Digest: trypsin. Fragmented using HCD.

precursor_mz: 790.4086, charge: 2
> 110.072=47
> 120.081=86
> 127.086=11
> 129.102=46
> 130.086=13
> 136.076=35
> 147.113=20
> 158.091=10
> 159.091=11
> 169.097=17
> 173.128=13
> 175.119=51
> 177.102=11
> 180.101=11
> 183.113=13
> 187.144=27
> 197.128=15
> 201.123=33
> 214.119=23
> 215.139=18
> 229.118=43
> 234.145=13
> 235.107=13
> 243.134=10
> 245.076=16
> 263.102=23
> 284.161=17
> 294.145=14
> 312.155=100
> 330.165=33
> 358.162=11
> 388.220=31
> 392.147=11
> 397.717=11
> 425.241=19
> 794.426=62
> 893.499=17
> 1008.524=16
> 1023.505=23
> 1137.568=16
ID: (fo)-SLTLEDVPNHGTIR
Estimated confidence: moderate
Next best: SLT(fo)LEDVPNHGTIR, very weak
The peaks do not settle the modification site.
Precursor neutral mass: 1578.803 Da
Explained peaks for the leading candidate: 312.155: b3-H2O, 794.426: y7, 175.119: y1, 110.072: immonium H, 229.118: b2, 330.165: b3, 201.123: a2, 187.144: int(LT-CO), 425.241: b4-H2O, 215.139: int(LT), 893.499: y8, 1137.568: y10, 1008.524: y9, 245.076: int(ED), 197.128: int(VP), 397.717: y7²⁺, 358.162: int(LED), 158.091: y1-NH3, 243.134: int(LE)